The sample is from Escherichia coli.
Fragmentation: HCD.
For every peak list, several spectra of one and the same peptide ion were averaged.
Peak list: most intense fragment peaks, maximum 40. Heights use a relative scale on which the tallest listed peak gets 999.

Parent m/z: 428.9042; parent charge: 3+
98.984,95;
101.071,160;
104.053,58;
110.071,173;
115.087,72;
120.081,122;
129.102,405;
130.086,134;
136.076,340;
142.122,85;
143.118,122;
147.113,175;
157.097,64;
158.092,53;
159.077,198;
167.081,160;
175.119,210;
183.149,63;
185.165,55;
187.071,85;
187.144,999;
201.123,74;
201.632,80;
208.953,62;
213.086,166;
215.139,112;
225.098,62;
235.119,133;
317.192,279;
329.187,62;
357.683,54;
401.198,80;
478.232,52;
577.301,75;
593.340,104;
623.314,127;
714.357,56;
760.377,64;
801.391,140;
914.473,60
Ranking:
1) TIGVISHVEAMK [99%]
Modified residues: none | Chemical formula: C56H97N15O17S | Calculated monoisotopic mass: 1283.6908 Da | Explained intensity: 45% | Protein match: Nuclease SbcCD subunit C (sbcC, P13458) | Position in protein: 1010-1021 | Taxon: Escherichia coli | Order not shown by the fragments: T1-I2, G3-V4, E9-M11
Fragment annotation:
* 147.113 = y1
* 478.232 = y4
* 577.301 = y5
* 714.357 = y6
* 357.683 = y6^2
* 801.391 = y7
* 401.198 = y7^2
* 914.473 = y8
* 215.139 = b2
* 129.102 = y1-H2O
* 130.086 = y1-NH3
* 187.144 = a2
* 104.053 = immonium M
* 110.071 = immonium H